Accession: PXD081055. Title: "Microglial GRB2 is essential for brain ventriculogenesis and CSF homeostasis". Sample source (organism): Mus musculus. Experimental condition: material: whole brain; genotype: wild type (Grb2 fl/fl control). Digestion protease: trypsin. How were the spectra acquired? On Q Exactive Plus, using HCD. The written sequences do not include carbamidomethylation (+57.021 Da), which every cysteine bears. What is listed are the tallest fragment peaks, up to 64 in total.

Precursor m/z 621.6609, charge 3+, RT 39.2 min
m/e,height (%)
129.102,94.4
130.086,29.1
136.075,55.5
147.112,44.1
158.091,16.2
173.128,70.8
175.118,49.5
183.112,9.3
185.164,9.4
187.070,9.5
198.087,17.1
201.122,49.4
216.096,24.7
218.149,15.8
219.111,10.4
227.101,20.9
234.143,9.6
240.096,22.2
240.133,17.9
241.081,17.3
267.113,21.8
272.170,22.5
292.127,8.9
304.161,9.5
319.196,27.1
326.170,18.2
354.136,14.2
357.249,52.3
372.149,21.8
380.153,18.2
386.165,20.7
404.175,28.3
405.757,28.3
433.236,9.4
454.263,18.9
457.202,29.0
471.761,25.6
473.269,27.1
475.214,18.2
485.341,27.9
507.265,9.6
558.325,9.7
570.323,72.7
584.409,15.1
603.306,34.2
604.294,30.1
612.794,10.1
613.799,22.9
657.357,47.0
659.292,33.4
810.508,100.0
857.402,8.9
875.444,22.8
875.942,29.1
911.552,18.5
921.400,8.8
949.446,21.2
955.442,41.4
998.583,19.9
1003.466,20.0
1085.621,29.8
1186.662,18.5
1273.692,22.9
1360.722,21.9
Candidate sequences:
  ISGSSASSTSSTPEVKPLK (secure)
Modified residues: none; Molecular formula: C78H135N21O31; Calculated monoisotopic mass: 1861.9633 Da; Precursor error: -1.3 ppm; Source protein: Arf-GAP domain and FG repeat-containing protein 1 (Agfg1, Q8K2K6); Protein's organism: Mus musculus; Precursor neutral mass: 1861.961 Da
Assignments: 147.112 = y1, 357.249 = y3, 485.341 = y4, 584.409 = y5, 810.508 = y7, 405.757 = y7^2+, 911.552 = y8, 998.583 = y9, 1085.621 = y10, 1186.662 = y11, 1273.692 = y12, 1360.722 = y13, 875.444 = y18^2+, 201.122 = b2, 129.102 = y1-H2O, 130.086 = y1-NH3, 183.112 = b2-H2O, 240.133 = b3-H2O, 659.292 = b8-H2O, 173.128 = a2, 326.170 = PEV internal, 454.263 = PEVK internal, 875.942 = y18^2+ isotope